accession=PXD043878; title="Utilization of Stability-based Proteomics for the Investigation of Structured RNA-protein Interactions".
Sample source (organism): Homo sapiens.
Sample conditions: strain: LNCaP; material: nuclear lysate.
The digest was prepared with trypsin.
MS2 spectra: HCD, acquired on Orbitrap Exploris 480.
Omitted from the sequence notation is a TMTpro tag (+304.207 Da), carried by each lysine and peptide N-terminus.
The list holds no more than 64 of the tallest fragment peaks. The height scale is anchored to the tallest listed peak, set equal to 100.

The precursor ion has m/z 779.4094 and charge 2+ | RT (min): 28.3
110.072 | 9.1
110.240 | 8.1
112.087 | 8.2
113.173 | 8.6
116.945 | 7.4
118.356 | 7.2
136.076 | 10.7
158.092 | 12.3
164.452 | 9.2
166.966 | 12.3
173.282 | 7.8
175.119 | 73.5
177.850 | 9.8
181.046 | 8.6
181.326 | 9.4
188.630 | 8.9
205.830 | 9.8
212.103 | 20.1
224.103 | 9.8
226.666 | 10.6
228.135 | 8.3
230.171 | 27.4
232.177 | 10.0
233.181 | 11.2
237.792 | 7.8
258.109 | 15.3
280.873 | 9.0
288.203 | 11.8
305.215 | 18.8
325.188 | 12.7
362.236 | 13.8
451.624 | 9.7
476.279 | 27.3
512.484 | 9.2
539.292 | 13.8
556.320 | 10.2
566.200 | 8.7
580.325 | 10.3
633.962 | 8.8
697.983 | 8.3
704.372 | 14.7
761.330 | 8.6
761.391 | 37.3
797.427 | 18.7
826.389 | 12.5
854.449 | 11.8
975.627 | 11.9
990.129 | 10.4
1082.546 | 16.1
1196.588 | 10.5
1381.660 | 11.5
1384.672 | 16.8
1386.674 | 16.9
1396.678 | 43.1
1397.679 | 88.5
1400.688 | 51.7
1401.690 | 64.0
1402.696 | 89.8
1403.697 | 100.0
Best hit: GGGPMGPGSGPNLR, probability 99%
PTMs: only the fixed ones | Molecular formula: C59[13C]7H109N19[15N]2O20S | Explained intensity: 29% | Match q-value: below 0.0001 | Source protein: Decreased expression in renal and prostate cancer protein (DERPC, P0CG12) | Residues: 173-186 | Organism: Homo sapiens | Observed mass: 1556.804 Da | Order not fixed by the main ion series: P4-M5, P7-S9, G10-N12
Fragment ions: 112.087: R-NH3 immonium | 158.092: y1-NH3 | 175.119: y1 | 212.103: int(GGP) | 288.203: y2 | 305.215: whole tag | 325.188: int(PNL) | 362.236: b1 | 476.279: b3 | 539.292: y5-NH3 | 556.320: y5 | 704.372: b5 | 761.391: b6 | 797.427: y8 | 854.449: y9 | 1082.546: y11 | 1196.588: y13